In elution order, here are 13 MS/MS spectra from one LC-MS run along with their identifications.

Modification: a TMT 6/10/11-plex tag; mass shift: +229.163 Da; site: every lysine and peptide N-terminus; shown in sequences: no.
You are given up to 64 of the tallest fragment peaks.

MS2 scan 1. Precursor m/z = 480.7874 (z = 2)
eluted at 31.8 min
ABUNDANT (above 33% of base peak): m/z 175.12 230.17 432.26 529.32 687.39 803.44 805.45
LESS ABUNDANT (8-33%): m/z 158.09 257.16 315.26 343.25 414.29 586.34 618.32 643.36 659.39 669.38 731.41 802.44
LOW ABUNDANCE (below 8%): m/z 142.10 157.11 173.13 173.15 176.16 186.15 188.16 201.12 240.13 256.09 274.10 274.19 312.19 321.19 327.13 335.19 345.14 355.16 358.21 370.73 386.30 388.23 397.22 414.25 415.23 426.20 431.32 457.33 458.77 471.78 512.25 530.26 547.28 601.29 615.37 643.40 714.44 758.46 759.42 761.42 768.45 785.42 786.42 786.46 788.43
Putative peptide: LADGTVR [confident, 99%]
Monoisotopic mass: 959.5603 Da | Intensity explained: 70%
Peak annotations:
157.11,y1-H2O
158.09,y1-NH3
173.13,TV-CO internal
175.12,y1
201.12,TV internal
230.17,cleaved tag
256.09,DGT-H2O internal
257.16,y2-NH3
274.10,DGT internal
274.19,y2
315.26,a1
343.25,b1
345.14,ADGT internal
358.21,y3-NH3
386.30,a2
414.25,y4-H2O
414.29,b2
415.23,y4-NH3
432.26,y4
471.78,precursor-H2O++
529.32,b3
530.26,y5-NH3
547.28,y5
586.34,b4
601.29,y6-NH3
618.32,y6
659.39,a5
669.38,b5-H2O
687.39,b5
758.46,a6
768.45,b6-H2O
786.46,b6

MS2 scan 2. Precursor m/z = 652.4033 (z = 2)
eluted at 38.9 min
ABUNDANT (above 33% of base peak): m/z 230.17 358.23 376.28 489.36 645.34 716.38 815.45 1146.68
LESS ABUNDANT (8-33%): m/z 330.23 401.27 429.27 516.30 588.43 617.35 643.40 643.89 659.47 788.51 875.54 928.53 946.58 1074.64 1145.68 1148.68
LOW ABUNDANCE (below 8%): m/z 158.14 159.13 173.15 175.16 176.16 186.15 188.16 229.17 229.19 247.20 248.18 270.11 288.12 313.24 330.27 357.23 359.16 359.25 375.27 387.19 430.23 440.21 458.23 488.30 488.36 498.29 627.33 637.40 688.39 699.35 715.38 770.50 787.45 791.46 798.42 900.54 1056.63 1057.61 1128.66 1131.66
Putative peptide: QASEAVLK [confident, 99%]
Monoisotopic mass: 1302.7913 Da | Intensity explained: 81%
Peak annotations:
230.17,cleaved tag
270.11,ASE-H2O internal
288.12,ASE internal
330.23,y4++
358.23,b1
359.16,ASEA internal
359.25,y1-NH3
376.28,y1
387.19,SEAV internal
401.27,a2
429.27,b2
488.30,a3
489.36,y2
498.29,b3-H2O
516.30,b3
588.43,y3
617.35,a4
627.33,b4-H2O
643.40,precursor-H2O++
643.89,precursor-NH3++
645.34,b4
659.47,y4
688.39,a5
699.35,b5-NH3
716.38,b5
770.50,y5-H2O
787.45,a6
788.51,y5
798.42,b6-NH3
815.45,b6
875.54,y6
900.54,a7
928.53,b7
946.58,y7

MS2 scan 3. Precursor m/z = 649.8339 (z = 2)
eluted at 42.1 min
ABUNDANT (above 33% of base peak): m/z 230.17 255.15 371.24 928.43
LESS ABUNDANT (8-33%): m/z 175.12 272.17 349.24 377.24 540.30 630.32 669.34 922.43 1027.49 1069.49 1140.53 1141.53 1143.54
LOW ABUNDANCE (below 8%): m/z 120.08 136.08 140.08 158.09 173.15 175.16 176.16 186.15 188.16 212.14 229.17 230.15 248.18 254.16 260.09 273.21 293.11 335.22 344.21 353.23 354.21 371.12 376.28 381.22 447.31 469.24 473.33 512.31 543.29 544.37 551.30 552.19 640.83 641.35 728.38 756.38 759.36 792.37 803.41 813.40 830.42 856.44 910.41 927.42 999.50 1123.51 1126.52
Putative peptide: FYESGDVPR [confident, 99%]
Monoisotopic mass: 1297.6506 Da | Intensity explained: 73%
Peak annotations:
120.08,immonium F
136.08,immonium Y
158.09,y1-NH3
175.12,y1
230.17,cleaved tag
254.16,y2-H2O
255.15,y2-NH3
260.09,SGD internal
272.17,y2
293.11,YE internal
349.24,a1
353.23,y3-H2O
354.21,y3-NH3
371.24,y3
377.24,b1
469.24,y4-NH3
512.31,a2
540.30,b2
543.29,y5
630.32,y6
640.83,precursor-H2O++
641.35,a3
669.34,b3
728.38,a4
756.38,b4
759.36,y7
813.40,b5
910.41,b6-H2O
922.43,y8
928.43,b6
999.50,a7
1027.49,b7

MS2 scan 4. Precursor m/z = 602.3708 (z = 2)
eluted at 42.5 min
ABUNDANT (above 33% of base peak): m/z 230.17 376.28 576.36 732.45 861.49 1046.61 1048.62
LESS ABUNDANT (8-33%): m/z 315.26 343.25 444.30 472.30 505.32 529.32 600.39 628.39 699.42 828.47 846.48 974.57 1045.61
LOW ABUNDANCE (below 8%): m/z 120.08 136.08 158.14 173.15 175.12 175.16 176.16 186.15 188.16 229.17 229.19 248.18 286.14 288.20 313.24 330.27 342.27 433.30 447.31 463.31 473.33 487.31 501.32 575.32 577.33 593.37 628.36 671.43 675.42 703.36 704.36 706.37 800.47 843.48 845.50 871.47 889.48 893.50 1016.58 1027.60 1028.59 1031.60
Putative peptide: IEGVAEK [confident, 99%]
Monoisotopic mass: 1202.7276 Da | Intensity explained: 66%
Peak annotations:
230.17,cleaved tag
286.14,EGV internal
315.26,a1
343.25,b1
376.28,y1
444.30,a2
472.30,b2
487.31,y2-H2O
501.32,a3
505.32,y2
529.32,b3
576.36,y3
593.37,precursor-H2O++
600.39,a4
628.39,b4
671.43,a5
675.42,y4
699.42,b5
732.45,y5
800.47,a6
828.47,b6
843.48,y6-H2O
861.49,y6

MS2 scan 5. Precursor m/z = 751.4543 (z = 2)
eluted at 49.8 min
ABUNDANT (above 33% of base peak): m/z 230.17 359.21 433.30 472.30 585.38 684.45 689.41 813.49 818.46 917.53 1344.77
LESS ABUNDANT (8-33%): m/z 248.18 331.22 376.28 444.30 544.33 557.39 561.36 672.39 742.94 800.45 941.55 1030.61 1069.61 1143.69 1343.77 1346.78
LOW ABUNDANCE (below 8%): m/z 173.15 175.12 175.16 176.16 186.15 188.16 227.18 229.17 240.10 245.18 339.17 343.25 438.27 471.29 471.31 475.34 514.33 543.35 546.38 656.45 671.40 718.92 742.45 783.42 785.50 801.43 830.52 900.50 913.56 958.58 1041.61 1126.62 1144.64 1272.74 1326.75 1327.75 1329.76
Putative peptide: ELLVEQQGK [confident, 99%]
Monoisotopic mass: 1500.8917 Da | Intensity explained: 80%
Peak annotations:
227.18,LL internal
230.17,cleaved tag
331.22,a1
359.21,b1
376.28,y1
433.30,y2
444.30,a2
472.30,b2
543.35,y3-H2O
544.33,y3-NH3
557.39,a3
561.36,y3
585.38,b3
656.45,a4
671.40,y4-H2O
672.39,y4-NH3
684.45,b4
689.41,y4
742.45,precursor-H2O++
742.94,precursor-NH3++
785.50,a5
800.45,y5-H2O
801.43,y5-NH3
813.49,b5
818.46,y5
900.50,y6-NH3
913.56,a6
917.53,y6
941.55,b6
1030.61,y7
1041.61,a7
1069.61,b7
1126.62,b8
1143.69,y8

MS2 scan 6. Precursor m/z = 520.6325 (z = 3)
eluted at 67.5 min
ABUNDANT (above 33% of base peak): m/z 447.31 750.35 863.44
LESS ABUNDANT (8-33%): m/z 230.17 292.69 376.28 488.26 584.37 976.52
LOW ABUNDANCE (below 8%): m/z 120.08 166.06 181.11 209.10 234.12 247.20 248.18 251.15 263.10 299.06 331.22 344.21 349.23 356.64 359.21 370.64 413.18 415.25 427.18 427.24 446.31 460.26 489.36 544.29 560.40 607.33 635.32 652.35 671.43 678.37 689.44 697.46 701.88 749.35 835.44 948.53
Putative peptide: EEFDLLHAK [confident, 99%]
Monoisotopic mass: 1558.8761 Da | Intensity explained: 90%
Peak annotations:
120.08,immonium F
181.11,HA-CO internal
209.10,HA internal
230.17,cleaved tag
251.15,LH internal
263.10,FD internal
292.69,y3++
331.22,a1
349.23,y4++
359.21,b1
376.28,y1
447.31,y2
460.26,a2
488.26,b2
584.37,y3
607.33,a3
635.32,b3
697.46,y4
750.35,b4
835.44,a5
863.44,b5
948.53,a6
976.52,b6

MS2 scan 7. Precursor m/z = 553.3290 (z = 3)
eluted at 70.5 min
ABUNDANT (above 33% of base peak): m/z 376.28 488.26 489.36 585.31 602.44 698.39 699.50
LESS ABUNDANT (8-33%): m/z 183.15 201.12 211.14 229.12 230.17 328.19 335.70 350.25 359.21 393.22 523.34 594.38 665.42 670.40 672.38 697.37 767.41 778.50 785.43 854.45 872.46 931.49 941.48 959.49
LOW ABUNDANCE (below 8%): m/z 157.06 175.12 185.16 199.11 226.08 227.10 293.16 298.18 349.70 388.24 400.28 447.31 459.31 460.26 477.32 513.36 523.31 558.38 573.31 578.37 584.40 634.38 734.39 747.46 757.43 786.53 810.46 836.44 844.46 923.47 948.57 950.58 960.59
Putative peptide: EEPISSSPLLK [confident, 99%]
Monoisotopic mass: 1656.9704 Da | Intensity explained: 74%
Peak annotations:
183.15,PI-CO internal
199.11,EP-CO internal
201.12,IS internal
211.14,PI internal
227.10,EP internal
230.17,cleaved tag
298.18,PIS internal
350.25,y4++
359.21,b1
376.28,y1
460.26,a2
488.26,b2
489.36,y2
585.31,b3
602.44,y3
670.40,a4
698.39,b4
699.50,y4
757.43,a5
767.41,b5-H2O
785.43,b5
786.53,y5
844.46,a6
854.45,b6-H2O
872.46,b6
931.49,a7
941.48,b7-H2O
959.49,b7
960.59,y7

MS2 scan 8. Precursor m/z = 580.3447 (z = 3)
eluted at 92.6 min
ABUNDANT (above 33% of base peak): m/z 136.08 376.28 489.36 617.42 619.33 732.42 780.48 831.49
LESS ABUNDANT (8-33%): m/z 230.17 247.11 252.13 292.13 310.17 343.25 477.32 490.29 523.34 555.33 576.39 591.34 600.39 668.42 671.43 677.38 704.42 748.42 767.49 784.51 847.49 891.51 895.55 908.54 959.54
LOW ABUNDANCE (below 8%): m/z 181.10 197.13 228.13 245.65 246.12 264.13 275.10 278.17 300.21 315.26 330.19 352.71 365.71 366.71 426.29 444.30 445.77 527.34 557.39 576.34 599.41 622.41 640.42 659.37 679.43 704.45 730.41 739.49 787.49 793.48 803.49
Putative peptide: LM[+15.9949]ELVQYQLK [confident, 99%]
Monoisotopic mass: 1738.0105 Da | Intensity explained: 71%
Peak annotations:
136.08,immonium Y
228.13,VQ internal
230.17,cleaved tag
264.13,QY-CO internal
292.13,QY internal
315.26,a1
343.25,b1
376.28,y1
426.29,b2-CH4SO
489.36,y2
490.29,b2
555.33,b3-CH4SO
591.34,a3
599.41,y3-H2O
600.39,y3-NH3
617.42,y3
619.33,b3
668.42,b4-CH4SO
704.42,a4
732.42,b4
767.49,b5-CH4SO
780.48,y4
803.49,a5
831.49,b5
891.51,y5-NH3
895.55,b6-CH4SO
908.54,y5
959.54,b6

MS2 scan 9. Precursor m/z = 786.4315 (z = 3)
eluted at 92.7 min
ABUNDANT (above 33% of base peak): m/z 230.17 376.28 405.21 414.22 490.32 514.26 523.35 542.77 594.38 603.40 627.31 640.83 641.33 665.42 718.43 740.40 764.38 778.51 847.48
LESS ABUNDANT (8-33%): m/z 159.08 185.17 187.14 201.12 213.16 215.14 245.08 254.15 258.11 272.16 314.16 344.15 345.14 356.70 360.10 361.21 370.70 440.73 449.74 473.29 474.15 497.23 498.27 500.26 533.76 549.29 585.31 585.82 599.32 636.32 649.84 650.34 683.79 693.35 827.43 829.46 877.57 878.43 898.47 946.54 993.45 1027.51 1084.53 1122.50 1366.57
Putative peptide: MHEISAEGITLVEDINK [confident, 99%]
Monoisotopic mass: 2356.2714 Da | Intensity explained: 74%
Peak annotations:
159.08,SA internal
185.17,LV-CO internal
187.14,IT-CO internal
201.12,IS internal
213.16,LV internal
215.14,IT internal
230.17,cleaved tag
245.08,ED internal
254.15,ISA-H2O internal
258.11,AEG internal
272.16,ISA internal
314.16,b3++
344.15,VED internal
345.14,SAEG internal
361.21,b1
370.70,b4++
376.28,y1
405.21,b5-H2O++
414.22,b5++
440.73,b6-H2O++
449.74,b6++
473.29,y2-NH3
490.32,y2
498.27,b2
514.26,b7++
533.76,b8-H2O++
542.77,b8++
599.32,b9++
603.40,y3
627.31,b3
640.83,b10-H2O++
641.33,b10-H2O++ M+1
649.84,b10++
650.34,b10++ M+1
718.43,y4
740.40,b4
827.43,b5
829.46,y5-H2O
847.48,y5
898.47,b6
946.54,y6
1027.51,b7
1084.53,b8

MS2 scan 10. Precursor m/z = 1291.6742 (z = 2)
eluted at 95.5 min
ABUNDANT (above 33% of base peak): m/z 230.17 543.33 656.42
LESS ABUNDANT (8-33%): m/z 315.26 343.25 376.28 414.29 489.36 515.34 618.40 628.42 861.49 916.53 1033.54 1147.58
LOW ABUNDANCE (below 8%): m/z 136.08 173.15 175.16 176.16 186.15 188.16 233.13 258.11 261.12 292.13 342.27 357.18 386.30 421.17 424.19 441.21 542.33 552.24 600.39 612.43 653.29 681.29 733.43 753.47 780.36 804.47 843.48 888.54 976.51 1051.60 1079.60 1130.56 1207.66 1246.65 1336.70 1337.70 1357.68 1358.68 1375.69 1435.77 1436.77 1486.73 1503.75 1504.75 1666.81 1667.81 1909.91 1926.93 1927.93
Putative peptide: LAELPYYQEVNGDGADELK [confident, 99%]
Monoisotopic mass: 2581.3317 Da | Intensity explained: 97%
Peak annotations:
136.08,immonium Y
230.17,cleaved tag
233.13,PY-CO internal
258.11,QE internal
261.12,PY internal
292.13,YQ internal
315.26,a1
343.25,b1
357.18,QEV internal
376.28,y1
386.30,a2
414.29,b2
421.17,YQE internal
424.19,PYY internal
489.36,y2
515.34,a3
543.33,b3
552.24,PYYQ internal
600.39,y3-H2O
618.40,y3
628.42,a4
656.42,b4
681.29,PYYQE internal
733.43,y4
753.47,b5
780.36,PYYQEV internal
804.47,y5
843.48,y6-H2O
861.49,y6
888.54,a6
916.53,b6
976.51,y7
1033.54,y8
1051.60,a7
1079.60,b7
1130.56,y9-NH3
1147.58,y9
1207.66,b8
1246.65,y10
1336.70,b9
1337.70,b9 M+1
1357.68,y11-H2O
1358.68,y11-H2O M+1
1375.69,y11
1435.77,b10
1436.77,b10 M+1
1486.73,y12-NH3
1503.75,y12
1504.75,y12 M+1
1666.81,y13
1667.81,y13 M+1
1909.91,y15-NH3
1926.93,y15
1927.93,y15 M+1

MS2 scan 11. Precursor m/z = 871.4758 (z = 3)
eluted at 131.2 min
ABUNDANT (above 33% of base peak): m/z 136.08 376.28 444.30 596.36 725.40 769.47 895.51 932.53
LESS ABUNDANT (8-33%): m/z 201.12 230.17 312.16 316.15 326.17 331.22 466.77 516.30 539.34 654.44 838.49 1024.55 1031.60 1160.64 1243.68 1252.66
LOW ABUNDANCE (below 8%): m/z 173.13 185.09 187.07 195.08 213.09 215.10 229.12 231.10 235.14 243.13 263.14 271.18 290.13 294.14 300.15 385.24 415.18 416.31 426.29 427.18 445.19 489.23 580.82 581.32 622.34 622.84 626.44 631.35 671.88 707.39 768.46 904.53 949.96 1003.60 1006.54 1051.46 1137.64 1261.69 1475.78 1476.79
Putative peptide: TIPLDYVETVDIEGLEGYK [confident, 99%]
Monoisotopic mass: 2611.4038 Da | Intensity explained: 89%
Peak annotations:
136.08,immonium Y
173.13,TV-CO internal
187.07,EG internal
201.12,TV internal
213.09,ET-H2O internal
215.10,VD internal
229.12,LD internal
230.17,cleaved tag
231.10,ET internal
235.14,YV-CO internal
243.13,IE internal
263.14,YV internal
300.15,IEG internal
316.15,TVD internal
326.17,PLD internal
331.22,b1
376.28,y1
415.18,DIEG internal
416.31,a2
426.29,b2-H2O
444.30,b2
445.19,ETVD internal
489.23,PLDY internal
539.34,y2
596.36,y3
626.44,a4
654.44,b4
707.39,y4-H2O
725.40,y4
769.47,b5
838.49,y5
895.51,y6
904.53,a6
932.53,b6
1003.60,a7
1006.54,y7-H2O
1024.55,y7
1031.60,b7
1137.64,y8
1160.64,b8
1243.68,b9-H2O
1252.66,y9
1261.69,b9
1475.78,b11
1476.79,b11 M+1

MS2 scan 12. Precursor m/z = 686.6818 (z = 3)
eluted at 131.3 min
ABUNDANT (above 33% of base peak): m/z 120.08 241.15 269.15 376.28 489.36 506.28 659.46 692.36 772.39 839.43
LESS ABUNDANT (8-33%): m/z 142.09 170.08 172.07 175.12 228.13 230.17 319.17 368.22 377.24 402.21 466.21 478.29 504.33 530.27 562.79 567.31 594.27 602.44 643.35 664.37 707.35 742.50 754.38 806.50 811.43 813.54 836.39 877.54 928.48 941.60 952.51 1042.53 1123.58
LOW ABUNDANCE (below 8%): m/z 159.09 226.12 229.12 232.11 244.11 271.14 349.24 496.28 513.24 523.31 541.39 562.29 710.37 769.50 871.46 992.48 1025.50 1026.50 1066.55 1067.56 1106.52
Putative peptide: FEWFINGVELQM[+15.9949]GSR [confident, 99%]
Monoisotopic mass: 2057.0243 Da | Intensity explained: 57%
Peak annotations:
120.08,immonium F
159.09,immonium W
175.12,y1
230.17,cleaved tag
271.14,NGV internal
319.17,y3
349.24,a1
377.24,b1
402.21,y4-CH4SO
466.21,y4
478.29,a2
506.28,b2
530.27,y5-CH4SO
594.27,y5
643.35,y6-CH4SO
664.37,a3
692.36,b3
707.35,y6
772.39,y7-CH4SO
811.43,a4
836.39,y7
839.43,b4
871.46,y8-CH4SO
928.48,y9-CH4SO
952.51,b5
992.48,y9
1042.53,y10-CH4SO
1066.55,b6
1067.56,b6 M+1
1106.52,y10
1123.58,b7

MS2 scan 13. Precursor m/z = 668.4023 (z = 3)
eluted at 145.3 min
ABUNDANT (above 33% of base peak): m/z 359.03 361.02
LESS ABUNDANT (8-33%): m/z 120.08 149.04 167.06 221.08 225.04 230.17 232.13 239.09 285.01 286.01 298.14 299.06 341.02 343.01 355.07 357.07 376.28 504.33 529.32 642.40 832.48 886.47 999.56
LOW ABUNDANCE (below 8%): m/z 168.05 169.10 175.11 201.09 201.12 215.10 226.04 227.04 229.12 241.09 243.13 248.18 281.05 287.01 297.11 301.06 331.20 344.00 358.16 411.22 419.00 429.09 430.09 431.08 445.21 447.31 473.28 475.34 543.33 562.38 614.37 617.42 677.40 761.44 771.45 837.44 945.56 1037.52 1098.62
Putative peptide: EALAFAILEQALGAK [fairly confident, 90%]
Monoisotopic mass: 2002.1869 Da | Intensity explained: 15%
Peak annotations:
120.08,immonium F
230.17,cleaved tag
376.28,y1
447.31,y2
473.28,y7++
504.33,y3
543.33,b3
614.37,b4
617.42,y4
761.44,b5
832.48,b6
945.56,b7

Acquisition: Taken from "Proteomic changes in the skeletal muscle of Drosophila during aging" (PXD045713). Derived from Drosophila melanogaster. The sample: run type: fraction series; strain: w1118; material: thorax (skeletal muscle), male; mixed conditions: age 1 week and 8 weeks; fraction: 14. Enzymatic digestion was performed using trypsin. MS2 spectra: HCD, acquired on Orbitrap Fusion.